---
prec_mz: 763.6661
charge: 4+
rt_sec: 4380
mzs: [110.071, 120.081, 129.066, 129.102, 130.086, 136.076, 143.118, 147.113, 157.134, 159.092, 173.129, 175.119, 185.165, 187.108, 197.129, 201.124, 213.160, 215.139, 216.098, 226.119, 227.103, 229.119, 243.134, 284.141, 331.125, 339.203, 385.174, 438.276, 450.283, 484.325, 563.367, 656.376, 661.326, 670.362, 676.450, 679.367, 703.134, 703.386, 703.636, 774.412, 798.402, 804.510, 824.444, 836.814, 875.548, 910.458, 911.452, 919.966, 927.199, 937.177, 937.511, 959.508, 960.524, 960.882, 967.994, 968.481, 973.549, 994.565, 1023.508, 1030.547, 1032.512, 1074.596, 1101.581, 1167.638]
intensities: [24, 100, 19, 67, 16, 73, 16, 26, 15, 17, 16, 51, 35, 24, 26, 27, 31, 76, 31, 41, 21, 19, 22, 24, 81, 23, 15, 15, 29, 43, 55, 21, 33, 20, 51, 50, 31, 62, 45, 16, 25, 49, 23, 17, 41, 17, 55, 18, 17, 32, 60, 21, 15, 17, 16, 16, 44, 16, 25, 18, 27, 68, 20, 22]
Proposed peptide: ELPQIHWEEVRGISYPELAQLIFKR
Confidence: 99%
Next best: none
PTMs: none
Formula: C142H219N37O38
Monoisotopic mass: 3050.6342 Da
Mass error: +0.4 ppm
Precursor neutral mass: 3050.635 Da
Matched peaks:
* 110.071 = imm. H
* 120.081 = imm. F
* 136.076 = imm. Y
* 159.092 = imm. W
* 175.119 = y1
* 215.139 = a2
* 243.134 = b2
* 339.203 = int. LPQ
* 438.276 = y7++
* 450.283 = y3
* 563.367 = y4
* 676.450 = y5
* 703.134 = y23++++
* 703.386 = y23++++ 13C
* 703.636 = y23++++ 13C2
* 804.510 = y6
* 824.444 = y20+++
* 875.548 = y7
* 910.458 = b15-H2O++
* 937.177 = y23+++
* 937.511 = y23+++ 13C
* 967.994 = b16++
* 1023.508 = b17-H2O++
* 1032.512 = b17++
* 1074.596 = y18++
* 1167.638 = y19++

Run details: enzyme=trypsin. Mass spectrometer Orbitrap Exploris 480, fragmentation HCD.